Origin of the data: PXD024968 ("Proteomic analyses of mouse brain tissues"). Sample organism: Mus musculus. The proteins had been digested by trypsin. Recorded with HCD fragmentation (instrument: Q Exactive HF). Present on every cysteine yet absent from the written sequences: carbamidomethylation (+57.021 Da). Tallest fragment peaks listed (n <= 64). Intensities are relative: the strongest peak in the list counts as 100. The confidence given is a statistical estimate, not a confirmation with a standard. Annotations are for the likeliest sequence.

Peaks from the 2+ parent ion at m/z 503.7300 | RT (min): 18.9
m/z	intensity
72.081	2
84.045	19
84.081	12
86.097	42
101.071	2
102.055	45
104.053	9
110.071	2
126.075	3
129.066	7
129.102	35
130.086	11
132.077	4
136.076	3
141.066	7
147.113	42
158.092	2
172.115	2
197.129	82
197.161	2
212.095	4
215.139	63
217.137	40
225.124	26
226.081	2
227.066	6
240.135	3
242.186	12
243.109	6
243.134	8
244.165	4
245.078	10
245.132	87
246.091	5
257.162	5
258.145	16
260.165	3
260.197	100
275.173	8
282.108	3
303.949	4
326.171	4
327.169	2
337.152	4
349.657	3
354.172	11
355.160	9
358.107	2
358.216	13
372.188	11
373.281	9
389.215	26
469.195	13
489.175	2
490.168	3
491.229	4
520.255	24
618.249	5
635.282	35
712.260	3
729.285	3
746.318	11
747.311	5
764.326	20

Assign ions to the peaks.
84.045 is E-H2O immonium, 84.081 is K-NH3 immonium, 86.097 is L/I immonium, 101.071 is Q immonium, 102.055 is a1, 104.053 is M immonium, 129.102 is y1-H2O, 130.086 is y1-NH3, 147.113 is y1, 215.139 is a2, 225.124 is b2-H2O, 227.066 is internal ED-H2O, 243.109 is internal NQ, 243.134 is b2, 245.078 is internal ED, 246.091 is internal MN, 257.162 is y2-H2O, 258.145 is y2-NH3, 275.173 is y2, 372.188 is y3-NH3, 389.215 is y3, 469.195 is b4-H2O, 489.175 is internal DMNQ, 520.255 is y4, 618.249 is b5, 635.282 is y5, 746.318 is y6-H2O, 764.326 is y6

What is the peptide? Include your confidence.
1. ELEDMNQK, 99%

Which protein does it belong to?
Troponin I, fast skeletal muscle (Tnni2, P13412), residues 92 to 99.

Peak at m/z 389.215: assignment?
m/z 389.215 corresponds to y3, i.e. the last 3 residues (NQK), charge 1+.

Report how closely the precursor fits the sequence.
Referenced to the computed m/z of 503.7291, the error is +1.7 ppm.

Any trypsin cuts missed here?
Zero missed sites.